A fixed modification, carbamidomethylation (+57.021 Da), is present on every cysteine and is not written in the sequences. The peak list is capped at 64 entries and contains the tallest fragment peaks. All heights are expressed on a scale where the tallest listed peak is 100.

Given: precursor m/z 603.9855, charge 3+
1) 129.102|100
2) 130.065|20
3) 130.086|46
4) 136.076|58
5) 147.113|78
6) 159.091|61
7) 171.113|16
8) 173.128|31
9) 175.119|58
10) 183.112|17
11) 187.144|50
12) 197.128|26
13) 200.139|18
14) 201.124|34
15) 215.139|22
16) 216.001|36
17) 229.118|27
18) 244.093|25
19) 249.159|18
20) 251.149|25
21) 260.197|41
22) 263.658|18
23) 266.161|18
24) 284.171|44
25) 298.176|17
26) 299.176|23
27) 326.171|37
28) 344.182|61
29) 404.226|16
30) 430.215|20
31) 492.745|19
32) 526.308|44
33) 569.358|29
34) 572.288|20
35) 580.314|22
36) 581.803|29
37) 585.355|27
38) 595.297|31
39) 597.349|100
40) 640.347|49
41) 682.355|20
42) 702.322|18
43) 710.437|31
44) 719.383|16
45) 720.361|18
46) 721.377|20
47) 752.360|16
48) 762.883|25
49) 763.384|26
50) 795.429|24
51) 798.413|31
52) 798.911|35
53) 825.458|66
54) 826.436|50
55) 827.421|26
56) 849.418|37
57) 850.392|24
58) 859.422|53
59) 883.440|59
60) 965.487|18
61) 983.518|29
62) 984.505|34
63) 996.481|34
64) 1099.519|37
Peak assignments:
immonium W 159.091
y1 175.119
a2 187.144
b2-18 197.128
b2 215.139
y6^2 430.215
y12^2 762.883
y12^2 13C 763.384
y13^2 798.413
y13^2 13C 798.911
y6 859.422
y7 996.481
Match: ITASEALKHPWICQR (confidence 90%)
Modified residues: only the fixed ones; Monoisotopic mass: 1808.9356 Da; Share of listed intensity explained: 20%; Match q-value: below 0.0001; Organism: Mus musculus; Measured neutral mass: 1808.935 Da; Stretches of unproven order: I1-T2, S4-K8, P10-Q14
Likely co-fragmented peptide: QRLQALDTGWNELHK (3+), giving y1 147.113, y2 284.171, b4 526.308, b5 597.349, b7 825.458, y7 883.440, y9 1099.519

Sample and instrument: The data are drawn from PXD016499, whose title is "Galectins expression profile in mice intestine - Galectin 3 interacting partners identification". The biological material was derived from Mus musculus. Recorded for this sample: strain: C57BL/6; material: jejunum enterocytes. Digest: trypsin. Which fragmentation method? HCD.